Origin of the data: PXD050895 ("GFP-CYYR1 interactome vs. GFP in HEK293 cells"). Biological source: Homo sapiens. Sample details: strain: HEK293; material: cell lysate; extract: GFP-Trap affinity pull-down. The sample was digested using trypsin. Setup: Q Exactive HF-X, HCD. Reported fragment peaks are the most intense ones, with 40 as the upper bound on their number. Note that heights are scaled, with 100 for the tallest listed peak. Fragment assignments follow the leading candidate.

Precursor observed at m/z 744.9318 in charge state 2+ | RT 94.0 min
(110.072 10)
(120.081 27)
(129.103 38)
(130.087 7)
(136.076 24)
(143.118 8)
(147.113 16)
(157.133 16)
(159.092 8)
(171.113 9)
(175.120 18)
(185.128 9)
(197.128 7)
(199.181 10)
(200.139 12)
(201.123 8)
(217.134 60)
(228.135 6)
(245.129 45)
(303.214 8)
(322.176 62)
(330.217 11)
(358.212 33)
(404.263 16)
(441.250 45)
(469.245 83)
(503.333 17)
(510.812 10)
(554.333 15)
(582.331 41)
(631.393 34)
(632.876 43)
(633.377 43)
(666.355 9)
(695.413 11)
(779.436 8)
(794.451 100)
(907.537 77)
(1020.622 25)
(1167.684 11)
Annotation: y1 +K (147.113); y2 +R (303.214); y3 +T (404.263); y4 +V (503.333); y5 +Q (631.393); y6 +Y (794.451); y7 +L (907.537); y8 +L (1020.622); y8^2 (510.812); y9 +F (1167.684); y10^2 +P (632.876); b3 +[-17.0265]-QLP (322.176); b4 +F (469.245); b5 +L (582.331); b6 +L (695.413); y1-18 (129.103); y1-17 (130.087); a2 (197.128); a4 (441.250); a5 (554.333); int(QV-28) (200.139); int(VT) (201.123); int(PF-28) (217.134); int(QV) (228.135); int(PF) (245.129); int(LPF) (358.212); F immonium (120.081); Y immonium (136.076); y10^2 13C (633.377)
Hits:
  [-17.0265]-QLPFLLYQVTRK (prob. 99%)
Modifications: cyclisation to pyroglutamate on the N-terminus | Calculated monoisotopic mass: 1487.8500 Da | Backbone bonds with an ion: 10 of 11 | Source protein: Probable proline--tRNA ligase, mitochondrial (PARS2, Q7L3T8) | Residues: 176-187 | Taxon: Homo sapiens | Residues the ladder does not order: Q1-L2